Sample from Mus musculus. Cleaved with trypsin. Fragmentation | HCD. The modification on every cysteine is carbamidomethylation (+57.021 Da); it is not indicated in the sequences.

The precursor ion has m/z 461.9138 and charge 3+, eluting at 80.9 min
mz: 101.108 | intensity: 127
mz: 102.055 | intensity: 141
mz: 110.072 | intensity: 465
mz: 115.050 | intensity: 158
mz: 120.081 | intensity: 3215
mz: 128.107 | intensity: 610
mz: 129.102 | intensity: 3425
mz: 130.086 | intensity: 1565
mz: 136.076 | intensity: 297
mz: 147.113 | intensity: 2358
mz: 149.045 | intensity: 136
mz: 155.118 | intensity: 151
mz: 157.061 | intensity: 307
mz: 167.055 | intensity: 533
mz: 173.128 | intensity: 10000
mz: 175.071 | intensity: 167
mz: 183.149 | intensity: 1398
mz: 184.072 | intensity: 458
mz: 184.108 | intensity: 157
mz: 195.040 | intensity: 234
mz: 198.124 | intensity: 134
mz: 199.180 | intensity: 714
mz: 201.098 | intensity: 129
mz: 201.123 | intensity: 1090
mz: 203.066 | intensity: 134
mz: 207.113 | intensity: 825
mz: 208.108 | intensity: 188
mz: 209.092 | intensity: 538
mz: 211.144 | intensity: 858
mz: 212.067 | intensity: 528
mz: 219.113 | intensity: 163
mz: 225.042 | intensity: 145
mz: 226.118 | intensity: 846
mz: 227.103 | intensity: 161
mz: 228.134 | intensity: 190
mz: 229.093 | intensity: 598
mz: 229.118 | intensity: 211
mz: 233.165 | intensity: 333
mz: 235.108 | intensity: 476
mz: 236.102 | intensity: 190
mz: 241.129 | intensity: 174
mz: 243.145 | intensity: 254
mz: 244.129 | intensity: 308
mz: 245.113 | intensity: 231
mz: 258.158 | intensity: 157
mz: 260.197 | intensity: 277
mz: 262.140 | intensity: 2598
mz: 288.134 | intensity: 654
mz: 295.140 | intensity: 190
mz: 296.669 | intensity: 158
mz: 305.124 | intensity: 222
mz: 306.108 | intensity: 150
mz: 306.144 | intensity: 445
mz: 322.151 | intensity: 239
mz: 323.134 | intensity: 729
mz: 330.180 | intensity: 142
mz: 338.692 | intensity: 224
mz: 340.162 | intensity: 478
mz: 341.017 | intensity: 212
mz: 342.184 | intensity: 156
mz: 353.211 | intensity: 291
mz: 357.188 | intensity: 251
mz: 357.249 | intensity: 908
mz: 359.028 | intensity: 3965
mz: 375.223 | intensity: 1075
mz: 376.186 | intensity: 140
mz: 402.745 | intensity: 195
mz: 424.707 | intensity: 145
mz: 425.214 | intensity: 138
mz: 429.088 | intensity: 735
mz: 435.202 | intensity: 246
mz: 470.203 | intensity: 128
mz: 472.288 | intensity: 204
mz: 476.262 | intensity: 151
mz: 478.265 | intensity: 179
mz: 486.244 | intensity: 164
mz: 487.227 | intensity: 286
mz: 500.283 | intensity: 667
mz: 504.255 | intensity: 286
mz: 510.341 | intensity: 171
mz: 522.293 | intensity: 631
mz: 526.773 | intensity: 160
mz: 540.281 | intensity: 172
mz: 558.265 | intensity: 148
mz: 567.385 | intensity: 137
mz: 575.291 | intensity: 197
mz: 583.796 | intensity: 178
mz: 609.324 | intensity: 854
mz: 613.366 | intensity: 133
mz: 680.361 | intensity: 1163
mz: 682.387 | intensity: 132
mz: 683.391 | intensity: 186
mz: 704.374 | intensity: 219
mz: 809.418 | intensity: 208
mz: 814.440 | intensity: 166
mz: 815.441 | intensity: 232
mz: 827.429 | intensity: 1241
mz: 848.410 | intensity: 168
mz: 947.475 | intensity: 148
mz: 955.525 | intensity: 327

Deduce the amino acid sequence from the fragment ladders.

At charge 3+, a precursor m/z of 461.9138 gives a neutral mass of 1382.720 Da.

y ions read from the C-terminal end; the starting point is water plus a proton (19.018):
y1 147.113: +128.095 = K
y2 262.140: +115.027 = D
y3 375.223: +113.083 = L/I
y4 522.293: +147.070 = F
y5 609.324: +87.031 = S
y6 680.361: +71.037 = A
y7 827.429: +147.068 = F
y8 955.525: +128.096 = K
Taking the last y ion from MH+ leaves 428.20 = an unread stretch

Take a proton (1.007) as the start and read the b series from the N-terminus:
b2 201.123: +200.116 = a gap, perhaps L/I + S, or T + V
b? 704.374: +503.251 = an unread stretch

Joining the ladders at b 201.123 and y 955.525: 228.09 = a gap, perhaps M + P, or N + N

From these steps alone: <200.116><228.09>KFASFLDK. Each L may be isoleucine.

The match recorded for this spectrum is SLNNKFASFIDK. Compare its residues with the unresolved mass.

SL weighs 200.116, for the gap of 200.116.
NN weighs 228.086, for the gap of 228.09.
Total: 1382.719 Da calculated, 1382.720 Da from the precursor.

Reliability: very high
Peaks accounted for: 101.108 [imm. K] | 120.081 [imm. F] | 129.102 [y1-H2O] | 130.086 [y1-NH3] | 147.113 [y1] | 173.128 [a2] | 201.098 [internal NN-CO] | 201.123 [b2] | 207.113 [internal SF-CO] | 219.113 [internal FA] | 228.134 [internal LN] | 229.093 [internal NN] | 229.118 [internal ID] | 235.108 [internal SF] | 243.145 [internal NK] | 244.129 [y2-H2O] | 245.113 [y2-NH3] | 262.140 [y2] | 288.134 [internal FAS-H2O] | 306.144 [internal FAS] | 357.188 [internal NNK] | 375.223 [y3] | 376.186 [internal FID] | 478.265 [y8^2] | 504.255 [internal NNKF] | 522.293 [y4] | 526.773 [y9-NH3^2] | 540.281 [b5-NH3] | 583.796 [y10-NH3^2] | 609.324 [y5] | 680.361 [y6] | 704.374 [b6] | 809.418 [y7-H2O] | 827.429 [y7] | 955.525 [y8]